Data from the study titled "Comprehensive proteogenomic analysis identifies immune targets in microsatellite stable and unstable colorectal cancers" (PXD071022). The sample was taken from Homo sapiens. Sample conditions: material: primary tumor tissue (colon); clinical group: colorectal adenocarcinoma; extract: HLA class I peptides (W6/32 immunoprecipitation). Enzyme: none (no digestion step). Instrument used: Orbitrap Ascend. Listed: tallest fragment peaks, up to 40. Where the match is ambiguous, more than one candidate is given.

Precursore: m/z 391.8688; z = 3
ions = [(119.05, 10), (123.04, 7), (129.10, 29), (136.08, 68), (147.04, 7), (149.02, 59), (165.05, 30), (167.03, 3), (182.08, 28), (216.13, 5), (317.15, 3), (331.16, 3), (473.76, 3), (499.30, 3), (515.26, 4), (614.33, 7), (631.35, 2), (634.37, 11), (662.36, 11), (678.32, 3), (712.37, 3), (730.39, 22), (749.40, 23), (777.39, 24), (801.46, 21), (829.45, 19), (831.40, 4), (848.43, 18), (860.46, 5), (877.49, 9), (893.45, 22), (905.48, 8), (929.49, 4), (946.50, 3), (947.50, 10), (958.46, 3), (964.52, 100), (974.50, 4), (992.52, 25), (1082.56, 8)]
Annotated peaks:
imm Y 136.08
y1 182.08
b2 216.13
b3 331.16
internal KRDV 499.30
internal DKRD 515.26
b6-H2O 712.37
b6 730.39
a7 801.46
b7 829.45
y7 958.46
a8 964.52
b8-H2O 974.50
b8 992.52
Sequence: SKDKRDVYY
Match confidence: 98%
Chemical formula: C52H80N14O17
Calculated mass: 1172.5826 Da
Precursor mass error: +1.7 ppm
Share of listed intensity explained: 49%
Bonds covered: 5 of 8
Protein: tRNA (cytidine(32)/guanosine(34)-2'-O)-methyltransferase (FTSJ1, Q9UET6)
Measured neutral mass: 1172.585 Da
Stretches of unproven order: S1-K2, K4-D6